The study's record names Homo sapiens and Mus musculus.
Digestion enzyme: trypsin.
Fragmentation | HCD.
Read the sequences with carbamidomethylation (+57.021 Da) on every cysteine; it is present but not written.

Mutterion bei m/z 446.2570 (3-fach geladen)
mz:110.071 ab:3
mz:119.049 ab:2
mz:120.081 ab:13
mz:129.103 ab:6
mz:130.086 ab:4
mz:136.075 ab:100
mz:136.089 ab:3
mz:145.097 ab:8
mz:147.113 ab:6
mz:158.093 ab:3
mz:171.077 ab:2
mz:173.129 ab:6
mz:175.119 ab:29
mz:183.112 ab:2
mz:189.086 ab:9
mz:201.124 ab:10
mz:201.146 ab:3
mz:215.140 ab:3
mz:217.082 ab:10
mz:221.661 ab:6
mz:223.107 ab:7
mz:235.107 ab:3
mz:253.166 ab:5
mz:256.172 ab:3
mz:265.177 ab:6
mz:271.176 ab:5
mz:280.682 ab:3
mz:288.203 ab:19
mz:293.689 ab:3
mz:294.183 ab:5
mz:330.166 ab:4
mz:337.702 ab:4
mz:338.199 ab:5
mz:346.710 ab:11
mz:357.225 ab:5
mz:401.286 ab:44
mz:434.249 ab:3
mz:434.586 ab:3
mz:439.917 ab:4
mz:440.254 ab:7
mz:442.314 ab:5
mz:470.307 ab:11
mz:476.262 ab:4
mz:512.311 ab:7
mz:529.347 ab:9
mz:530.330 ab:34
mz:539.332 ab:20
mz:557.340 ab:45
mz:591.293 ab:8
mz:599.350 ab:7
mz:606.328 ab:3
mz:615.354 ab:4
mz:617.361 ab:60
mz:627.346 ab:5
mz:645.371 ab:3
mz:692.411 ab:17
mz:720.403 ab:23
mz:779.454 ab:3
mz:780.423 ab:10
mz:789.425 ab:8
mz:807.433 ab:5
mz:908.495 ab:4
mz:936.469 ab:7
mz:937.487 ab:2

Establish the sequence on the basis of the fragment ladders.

Precursor m/z = 446.2570, charge = 3+, neutral mass = 1335.749 Da.

The y-ion series, read from the C-terminus, with a start of 19.018 (water plus a proton):
y1 175.119: +156.101 = R
y2 288.203: +113.084 = L/I
y3 401.286: +113.083 = L/I
y4 530.330: +129.044 = E
y5 617.361: +87.031 = S
y6 780.423: +163.062 = Y
MH+ minus the last y ion: 556.33 = a stretch of undetermined residues

b series, N-terminal end first, starting from the mass of a proton (1.007):
b ion 357.225: +356.218 = a stretch of undetermined residues
b ion 470.307: +113.082 = L/I
b ion 557.340: +87.033 = S
b ion 720.403: +163.063 = Y
b ion 807.433: +87.030 = S
b ion 936.469: +129.036 = E
From the last b ion to the whole peptide (MH+, less water): 382.28 = a stretch of undetermined residues

Together the steps give {356.218}LSYSELLR, with each open stretch written as its mass. L is written for L/I.

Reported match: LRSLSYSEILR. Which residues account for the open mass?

356.218 = LRS (calculated 356.217)
Its calculated mass is 1335.751 Da, and the precursor gives 1335.749.

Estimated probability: 0.99
Labelled peaks: immonium Y 136.075, y5 617.361, b5 557.340, y3 401.286, y4 530.330, y1 175.119, b6 720.403, b5-H2O 539.332, y2 288.203, a6 692.411, b4 470.307, int(SL) 201.124, int(SE) 217.082, y6 780.423, a5 529.347, int(SE-CO) 189.086, b7-H2O 789.425, p-H2O+++ 440.254, b8 936.469, y5-H2O 599.350, int(SL-CO) 173.129, a4 442.314, b3 357.225, b7 807.433, b2-NH3 253.166, y2-NH3 271.176, int(SEI) 330.166, y3++ 201.146, y1-NH3 158.093, y2-NH3++ 136.089, int(SL-H2O) 183.112